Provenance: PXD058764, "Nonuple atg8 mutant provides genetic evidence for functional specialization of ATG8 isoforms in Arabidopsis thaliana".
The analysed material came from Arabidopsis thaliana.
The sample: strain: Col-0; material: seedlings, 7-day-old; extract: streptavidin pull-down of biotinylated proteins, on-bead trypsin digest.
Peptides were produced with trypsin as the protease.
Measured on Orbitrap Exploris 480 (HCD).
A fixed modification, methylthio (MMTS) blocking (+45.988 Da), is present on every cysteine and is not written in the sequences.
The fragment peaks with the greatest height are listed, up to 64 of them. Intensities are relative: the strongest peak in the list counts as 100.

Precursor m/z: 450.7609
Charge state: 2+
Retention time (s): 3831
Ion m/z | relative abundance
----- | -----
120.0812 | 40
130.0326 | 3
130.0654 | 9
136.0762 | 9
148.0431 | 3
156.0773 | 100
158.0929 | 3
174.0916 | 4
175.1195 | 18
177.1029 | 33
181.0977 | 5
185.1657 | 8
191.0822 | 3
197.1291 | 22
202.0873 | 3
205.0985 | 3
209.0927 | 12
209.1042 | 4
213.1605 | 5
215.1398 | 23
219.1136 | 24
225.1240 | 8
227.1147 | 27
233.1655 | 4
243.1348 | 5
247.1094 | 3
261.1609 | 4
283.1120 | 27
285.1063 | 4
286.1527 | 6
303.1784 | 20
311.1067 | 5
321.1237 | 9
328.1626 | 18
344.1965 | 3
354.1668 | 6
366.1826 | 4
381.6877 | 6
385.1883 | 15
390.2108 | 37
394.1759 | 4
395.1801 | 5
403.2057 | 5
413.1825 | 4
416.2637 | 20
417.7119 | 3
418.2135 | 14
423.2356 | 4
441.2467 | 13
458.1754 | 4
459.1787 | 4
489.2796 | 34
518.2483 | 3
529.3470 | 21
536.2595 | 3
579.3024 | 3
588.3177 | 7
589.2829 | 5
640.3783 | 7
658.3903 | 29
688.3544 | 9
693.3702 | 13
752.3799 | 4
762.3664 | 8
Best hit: ELELLQR (0.70); or ELEILQR (0.30)
Leucine and isoleucine cannot be told apart here.
Peak identities, assuming the first:
158.0929  y1-NH3
175.1195  y1
215.1398  a2
225.1240  b2-H2O
243.1348  b2
286.1527  y2-NH3
303.1784  y2
354.1668  b3-H2O
416.2637  y3
529.3470  y4
640.3783  y5-H2O
658.3903  y5